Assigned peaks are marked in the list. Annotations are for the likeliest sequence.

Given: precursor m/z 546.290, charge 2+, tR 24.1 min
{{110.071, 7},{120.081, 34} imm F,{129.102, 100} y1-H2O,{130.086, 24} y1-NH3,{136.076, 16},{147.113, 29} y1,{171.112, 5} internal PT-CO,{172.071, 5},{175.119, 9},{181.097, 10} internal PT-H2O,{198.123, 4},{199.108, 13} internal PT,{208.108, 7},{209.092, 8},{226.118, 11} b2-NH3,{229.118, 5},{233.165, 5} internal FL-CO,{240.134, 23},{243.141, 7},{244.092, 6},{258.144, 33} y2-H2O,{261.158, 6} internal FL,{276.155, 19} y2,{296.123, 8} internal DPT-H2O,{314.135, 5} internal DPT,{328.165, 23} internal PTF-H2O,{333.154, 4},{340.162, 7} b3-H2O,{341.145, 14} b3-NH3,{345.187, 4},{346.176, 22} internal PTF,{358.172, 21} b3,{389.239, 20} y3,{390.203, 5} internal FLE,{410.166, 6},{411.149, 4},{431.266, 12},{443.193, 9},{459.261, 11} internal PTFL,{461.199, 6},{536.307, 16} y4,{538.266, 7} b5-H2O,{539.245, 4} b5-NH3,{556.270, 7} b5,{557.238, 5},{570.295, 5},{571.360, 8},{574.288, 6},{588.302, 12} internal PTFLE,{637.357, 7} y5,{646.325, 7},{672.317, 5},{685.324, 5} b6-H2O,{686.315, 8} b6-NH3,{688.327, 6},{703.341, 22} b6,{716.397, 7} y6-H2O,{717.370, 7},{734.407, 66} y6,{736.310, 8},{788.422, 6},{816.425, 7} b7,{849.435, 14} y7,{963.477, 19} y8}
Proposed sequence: KNDPTFLEK (confidence 0.99)
Molecular formula: C49H78N12O16
Share of listed intensity explained: 75%
Bonds covered: 8 of 8
Residues the ladder does not order: none

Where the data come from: Experimental condition: run type: standard. Method used for fragmentation: HCD. The peptides are synthetic standards.